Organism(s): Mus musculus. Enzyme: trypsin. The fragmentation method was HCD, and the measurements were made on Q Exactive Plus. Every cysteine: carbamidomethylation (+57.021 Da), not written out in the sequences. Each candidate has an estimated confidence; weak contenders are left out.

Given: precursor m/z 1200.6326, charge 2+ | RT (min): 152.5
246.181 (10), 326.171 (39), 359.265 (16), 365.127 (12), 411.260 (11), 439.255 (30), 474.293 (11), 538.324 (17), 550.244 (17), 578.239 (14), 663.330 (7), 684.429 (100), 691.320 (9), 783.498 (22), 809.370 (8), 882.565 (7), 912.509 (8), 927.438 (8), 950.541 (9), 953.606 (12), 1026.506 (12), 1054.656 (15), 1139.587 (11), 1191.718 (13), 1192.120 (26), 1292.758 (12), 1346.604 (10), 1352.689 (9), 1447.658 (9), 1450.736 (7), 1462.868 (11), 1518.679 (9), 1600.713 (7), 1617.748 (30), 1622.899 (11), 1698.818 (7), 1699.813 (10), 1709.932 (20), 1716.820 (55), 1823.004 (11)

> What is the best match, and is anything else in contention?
{"CGFGGVLSCGLTHTAVVPLDLVK": 0.99}

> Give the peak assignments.
ion	m/z
y2	246.181
internal PLD	326.171
y3	359.265
b3	365.127
internal PLDL	439.255
y4	474.293
internal PLDLV	538.324
a6	550.244
b6	578.239
a7	663.330
y6	684.429
b7	691.320
y7	783.498
b16++	809.370
y8	882.565
y9	953.606
y10	1054.656
y11	1191.718
p-NH3++	1192.120
y12	1292.758
b13	1346.604
b14	1447.658
y14	1462.868
b15	1518.679
b16	1617.748
y15	1622.899
b17-H2O	1698.818
b17-H2O isotope	1699.813
y16	1709.932
b17	1716.820
y17	1823.004

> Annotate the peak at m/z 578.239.
The identity of the m/z 578.239 peak is b6: the first 6 residues (CGFGGV), charge 1+.